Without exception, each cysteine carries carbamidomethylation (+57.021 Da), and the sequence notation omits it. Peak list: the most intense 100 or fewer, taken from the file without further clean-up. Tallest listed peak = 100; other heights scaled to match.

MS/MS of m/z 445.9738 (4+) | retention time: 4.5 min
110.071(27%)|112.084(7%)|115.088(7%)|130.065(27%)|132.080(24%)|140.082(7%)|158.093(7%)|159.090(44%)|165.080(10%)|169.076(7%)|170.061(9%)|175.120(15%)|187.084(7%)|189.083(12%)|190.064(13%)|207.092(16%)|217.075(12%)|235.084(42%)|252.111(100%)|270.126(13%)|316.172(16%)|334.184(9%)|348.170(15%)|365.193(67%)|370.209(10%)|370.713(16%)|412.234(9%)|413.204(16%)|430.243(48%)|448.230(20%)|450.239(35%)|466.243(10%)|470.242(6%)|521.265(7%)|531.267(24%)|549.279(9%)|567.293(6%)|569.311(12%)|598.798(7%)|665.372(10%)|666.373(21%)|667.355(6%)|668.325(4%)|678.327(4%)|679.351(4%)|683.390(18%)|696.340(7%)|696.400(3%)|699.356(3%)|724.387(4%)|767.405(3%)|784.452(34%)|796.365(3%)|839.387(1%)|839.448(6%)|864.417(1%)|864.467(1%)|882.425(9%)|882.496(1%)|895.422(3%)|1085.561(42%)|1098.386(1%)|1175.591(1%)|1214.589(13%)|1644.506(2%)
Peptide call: NHITTEWDTPRPSAR
Match confidence: 0.99
Molecular formula: C76H117N25O25
Mass error: +0.5 ppm
Explained intensity: 67%
Cleavages seen: 10 of 14
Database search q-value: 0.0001
Observed mass: 1779.866 Da
Order not shown by the fragments: N1-H2, P10-R11, P12-A14
Fragment matches:
- immonium H, 110.07
- y1-NH3, 158.09
- immonium W, 159.09
- y1, 175.12
- b2-NH3, 235.08
- b2, 252.11
- b3-NH3, 348.17
- b3, 365.19
- y4-H2O, 412.23
- y4, 430.24
- b4-H2O, 448.23
- y8++, 450.24
- b4, 466.24
- int. DTPR, 470.24
- b5-H2O, 549.28
- b5, 567.29
- y5-NH3, 569.31
- y10-H2O++, 598.80
- y6-H2O, 665.37
- y6-NH3, 666.37
- b6-H2O, 678.33
- y6, 683.39
- b6, 696.34
- y7-NH3, 767.41
- y7, 784.45
- b7-H2O, 864.42
- b7, 882.43
- y9, 1085.56
- y10, 1214.59

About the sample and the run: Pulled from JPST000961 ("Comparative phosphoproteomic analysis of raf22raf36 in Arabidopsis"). Source organism: Arabidopsis thaliana. Proteolysis was carried out with trypsin. Instrument = TripleTOF 5600.